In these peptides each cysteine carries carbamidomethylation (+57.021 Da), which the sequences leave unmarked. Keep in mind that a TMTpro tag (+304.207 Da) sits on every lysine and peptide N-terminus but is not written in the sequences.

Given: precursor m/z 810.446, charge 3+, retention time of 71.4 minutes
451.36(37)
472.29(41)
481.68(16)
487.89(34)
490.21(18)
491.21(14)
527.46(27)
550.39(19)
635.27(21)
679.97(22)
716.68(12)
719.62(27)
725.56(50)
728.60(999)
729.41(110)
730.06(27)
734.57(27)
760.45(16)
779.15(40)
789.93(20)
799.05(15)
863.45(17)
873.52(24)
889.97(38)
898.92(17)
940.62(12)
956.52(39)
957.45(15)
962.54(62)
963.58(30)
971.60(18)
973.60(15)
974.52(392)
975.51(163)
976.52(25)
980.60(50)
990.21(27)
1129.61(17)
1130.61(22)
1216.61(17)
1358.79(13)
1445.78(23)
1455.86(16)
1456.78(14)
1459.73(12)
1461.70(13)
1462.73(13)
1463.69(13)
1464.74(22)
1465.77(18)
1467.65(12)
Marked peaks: 451.36: y1, 962.54: y5, 1358.79: y9, 679.97: y9^2+, 1455.86: y10, 728.60: y10^2+, 779.15: y11^2+, 873.52: b6, 974.52: b7, 734.57: b12^2+, 990.21: b16^2+, 956.52: b7-H2O, 527.46: b8-H2O^2+, 725.56: b12-H2O^2+, 957.45: b7-H2O isotope, 963.58: y5 isotope, 975.51: b7 isotope, 1456.78: y10 isotope
Interpretation: DGPN[Deamidated]ALTPPPTTPEWVK (fair)

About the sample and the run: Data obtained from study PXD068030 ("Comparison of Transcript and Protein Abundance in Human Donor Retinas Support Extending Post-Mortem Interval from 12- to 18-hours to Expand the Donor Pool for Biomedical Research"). Taxon: Homo sapiens. Protease: trypsin. Fragment spectra were generated by CID and measured on Orbitrap Eclipse. Expect fragment mass errors of up to 0.5 m/z.